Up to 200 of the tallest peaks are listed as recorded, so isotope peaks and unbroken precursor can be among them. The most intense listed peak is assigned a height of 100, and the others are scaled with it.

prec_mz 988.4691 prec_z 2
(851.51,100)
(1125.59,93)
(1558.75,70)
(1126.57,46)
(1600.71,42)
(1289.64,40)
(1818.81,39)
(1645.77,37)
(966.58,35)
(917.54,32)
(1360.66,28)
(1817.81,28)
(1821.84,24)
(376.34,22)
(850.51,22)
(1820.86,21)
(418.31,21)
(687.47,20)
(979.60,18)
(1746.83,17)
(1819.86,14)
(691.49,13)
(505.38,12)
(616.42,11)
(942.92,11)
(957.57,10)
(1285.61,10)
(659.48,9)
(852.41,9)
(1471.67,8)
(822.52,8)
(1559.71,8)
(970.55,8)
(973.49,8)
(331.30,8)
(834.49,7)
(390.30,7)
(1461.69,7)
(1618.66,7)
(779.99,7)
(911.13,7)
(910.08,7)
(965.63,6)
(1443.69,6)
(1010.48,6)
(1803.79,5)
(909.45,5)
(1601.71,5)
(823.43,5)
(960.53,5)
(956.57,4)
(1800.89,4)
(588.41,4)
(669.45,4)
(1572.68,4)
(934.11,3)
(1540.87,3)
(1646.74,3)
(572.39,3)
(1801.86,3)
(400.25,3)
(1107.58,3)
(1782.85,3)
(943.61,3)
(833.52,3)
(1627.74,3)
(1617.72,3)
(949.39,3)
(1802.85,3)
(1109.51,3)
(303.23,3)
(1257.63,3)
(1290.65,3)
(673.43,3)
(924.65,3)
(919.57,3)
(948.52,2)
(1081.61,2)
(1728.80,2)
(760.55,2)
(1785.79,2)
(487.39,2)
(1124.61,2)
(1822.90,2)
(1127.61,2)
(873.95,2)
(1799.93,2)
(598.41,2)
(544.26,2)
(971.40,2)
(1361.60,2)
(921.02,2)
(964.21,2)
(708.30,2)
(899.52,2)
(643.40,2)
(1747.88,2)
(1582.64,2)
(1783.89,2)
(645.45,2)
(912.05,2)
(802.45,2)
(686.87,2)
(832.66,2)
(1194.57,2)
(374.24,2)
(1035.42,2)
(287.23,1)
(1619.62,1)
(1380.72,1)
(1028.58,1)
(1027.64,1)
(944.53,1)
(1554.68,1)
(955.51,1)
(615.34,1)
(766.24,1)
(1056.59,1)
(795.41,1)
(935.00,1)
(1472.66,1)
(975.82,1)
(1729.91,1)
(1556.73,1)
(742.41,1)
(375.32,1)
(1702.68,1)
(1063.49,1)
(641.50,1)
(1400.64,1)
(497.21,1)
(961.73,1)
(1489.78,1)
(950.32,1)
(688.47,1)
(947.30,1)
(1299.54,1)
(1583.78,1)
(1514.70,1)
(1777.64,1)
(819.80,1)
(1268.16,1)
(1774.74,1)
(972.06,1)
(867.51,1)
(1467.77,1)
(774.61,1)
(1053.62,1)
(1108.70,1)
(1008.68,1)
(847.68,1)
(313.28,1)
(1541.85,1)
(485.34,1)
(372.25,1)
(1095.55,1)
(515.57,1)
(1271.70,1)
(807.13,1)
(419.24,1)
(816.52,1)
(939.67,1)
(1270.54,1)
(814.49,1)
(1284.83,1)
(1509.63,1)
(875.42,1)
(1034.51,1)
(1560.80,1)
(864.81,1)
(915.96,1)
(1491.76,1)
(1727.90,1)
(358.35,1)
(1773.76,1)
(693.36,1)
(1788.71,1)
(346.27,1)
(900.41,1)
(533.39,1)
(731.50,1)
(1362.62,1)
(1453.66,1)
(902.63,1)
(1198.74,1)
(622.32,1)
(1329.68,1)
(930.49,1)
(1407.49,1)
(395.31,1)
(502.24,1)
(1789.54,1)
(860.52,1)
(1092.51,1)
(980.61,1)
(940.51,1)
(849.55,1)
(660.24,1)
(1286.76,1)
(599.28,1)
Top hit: (tmt)-TSPTAYC(cam)DC(cam)WEK(tmt) (confidence 99%)
Chemical formula: C80[13C]8H132N18[15N]2O27S2 | Calculated monoisotopic mass: 1974.9221 Da | Bond coverage: 11 of 11 | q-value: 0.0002 | Protein match: E3 ubiquitin-protein ligase UBR5 (UBR5, O95071) | Residues: 1226-1237 | Protein's organism: Homo sapiens | Neutral mass: 1974.924 Da
Explained peaks: 303.23 a1 | 331.30 b1 | 376.34 y1 | 390.30 a2 | 400.25 b2-18 | 418.31 b2 | 419.24 b2+i | 505.38 y2 | 588.41 a4 | 598.41 b4-18 | 599.28 b4-18+i | 616.42 b4 | 659.48 a5 | 669.45 b5-18 | 673.43 y3-18 | 687.47 b5 | 688.47 b5+i | 691.49 y3 | 779.99 y10^2 | 822.52 a6 | 834.49 y4-17 | 850.51 b6 | 851.51 y4 | 852.41 y4+i | 948.52 y5-18 | 966.58 y5 | 979.60 precursor-18^2 | 1010.48 b7 | 1107.58 b8-18 | 1108.70 b8-18+i | 1109.51 y6-17 | 1125.59 b8 | 1126.57 y6 | 1127.61 y6+i | 1257.63 a9 | 1285.61 b9 | 1286.76 b9+i | 1289.64 y7 | 1290.65 y7+i | 1360.66 y8 | 1361.60 y8+i | 1461.69 y9 | 1471.67 b10 | 1472.66 b10+i | 1540.87 y10-18 | 1541.85 y10-18+i | 1558.75 y10 | 1559.71 y10+i | 1600.71 b11 | 1601.71 b11+i | 1627.74 y11-18 | 1645.77 y11 | 1646.74 y11+i

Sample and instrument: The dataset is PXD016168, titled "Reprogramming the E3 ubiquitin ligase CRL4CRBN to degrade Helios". The sample under study is from Homo sapiens. Recorded for this sample: run type: fraction series; strain: Jurkat; material: cells; health: T-cell acute lymphoblastic leukemia cell line; time: 4 hours; tmt channels: vehicle (DMSO) x3, ALV1 1 µM, ALV2 1 µM; fraction: 23. Enzyme used for proteolysis: trypsin. Instrument: Orbitrap Fusion Lumos; fragmentation: CID. Fragment tolerance: 0.5 m/z.